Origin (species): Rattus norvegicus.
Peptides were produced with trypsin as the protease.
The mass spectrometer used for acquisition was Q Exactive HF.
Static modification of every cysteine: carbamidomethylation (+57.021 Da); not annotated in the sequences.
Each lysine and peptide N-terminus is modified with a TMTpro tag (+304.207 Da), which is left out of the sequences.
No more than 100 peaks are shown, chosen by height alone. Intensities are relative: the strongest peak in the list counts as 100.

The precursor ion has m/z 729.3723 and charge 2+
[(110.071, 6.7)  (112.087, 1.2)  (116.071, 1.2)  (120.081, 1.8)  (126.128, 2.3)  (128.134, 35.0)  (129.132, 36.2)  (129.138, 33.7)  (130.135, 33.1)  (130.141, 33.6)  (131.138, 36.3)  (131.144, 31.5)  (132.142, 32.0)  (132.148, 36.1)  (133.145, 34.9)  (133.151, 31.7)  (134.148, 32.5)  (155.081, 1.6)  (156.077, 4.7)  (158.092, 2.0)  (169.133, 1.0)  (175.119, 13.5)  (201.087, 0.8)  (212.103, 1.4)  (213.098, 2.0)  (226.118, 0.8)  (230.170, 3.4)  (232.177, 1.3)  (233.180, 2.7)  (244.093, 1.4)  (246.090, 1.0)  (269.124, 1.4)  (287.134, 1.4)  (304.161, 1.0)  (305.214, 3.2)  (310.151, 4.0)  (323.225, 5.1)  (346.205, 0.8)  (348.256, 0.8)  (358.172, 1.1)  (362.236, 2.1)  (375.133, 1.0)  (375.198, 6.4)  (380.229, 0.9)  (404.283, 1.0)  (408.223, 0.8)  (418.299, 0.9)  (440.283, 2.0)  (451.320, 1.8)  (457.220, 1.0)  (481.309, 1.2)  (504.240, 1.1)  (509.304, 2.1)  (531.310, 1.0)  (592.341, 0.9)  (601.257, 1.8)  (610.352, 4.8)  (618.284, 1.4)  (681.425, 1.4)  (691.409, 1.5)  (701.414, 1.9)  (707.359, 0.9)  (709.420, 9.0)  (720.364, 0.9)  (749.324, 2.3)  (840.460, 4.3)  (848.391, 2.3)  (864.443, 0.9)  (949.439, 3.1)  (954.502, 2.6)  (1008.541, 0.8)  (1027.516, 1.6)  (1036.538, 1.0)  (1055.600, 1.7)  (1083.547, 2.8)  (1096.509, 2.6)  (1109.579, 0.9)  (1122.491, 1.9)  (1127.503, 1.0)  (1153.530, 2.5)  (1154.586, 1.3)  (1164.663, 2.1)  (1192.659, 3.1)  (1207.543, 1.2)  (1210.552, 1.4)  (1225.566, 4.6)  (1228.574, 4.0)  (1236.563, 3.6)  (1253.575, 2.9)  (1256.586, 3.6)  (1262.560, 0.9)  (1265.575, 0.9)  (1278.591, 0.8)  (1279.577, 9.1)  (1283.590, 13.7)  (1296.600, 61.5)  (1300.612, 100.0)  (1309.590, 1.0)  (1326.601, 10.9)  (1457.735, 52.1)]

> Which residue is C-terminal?
Arginine, written R.

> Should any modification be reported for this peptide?
None.

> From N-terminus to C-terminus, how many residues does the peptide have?
10 amino acid residues.

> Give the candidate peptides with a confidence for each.
1. GFTVMNEAER	confident, 99%

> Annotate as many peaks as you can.
m/z 112.087: imm(R-NH3)
m/z 120.081: imm(F)
m/z 126.128: tag reporter
m/z 128.134: tag reporter
m/z 129.132: tag reporter
m/z 129.138: tag reporter
m/z 130.135: tag reporter
m/z 130.141: tag reporter
m/z 131.138: tag reporter
m/z 131.144: tag reporter
m/z 132.142: tag reporter
m/z 132.148: tag reporter
m/z 133.145: tag reporter
m/z 133.151: tag reporter
m/z 134.148: tag reporter
m/z 158.092: y1-NH3
m/z 175.119: y1
m/z 287.134: y2-NH3
m/z 304.161: y2
m/z 305.214: cleaved tag
m/z 358.172: y3-NH3
m/z 362.236: b1
m/z 375.198: y3
m/z 481.309: a2
m/z 504.240: y4
m/z 509.304: b2
m/z 592.341: b3-H2O
m/z 601.257: y5-NH3
m/z 610.352: b3
m/z 618.284: y5
m/z 681.425: a4
m/z 691.409: b4-H2O
m/z 709.420: b4
m/z 720.364: p-H2O²⁺
m/z 749.324: y6
m/z 840.460: b5
m/z 848.391: y7
m/z 949.439: y8
m/z 954.502: b6
m/z 1083.547: b7
m/z 1096.509: y9
m/z 1154.586: b8
m/z 1457.735: p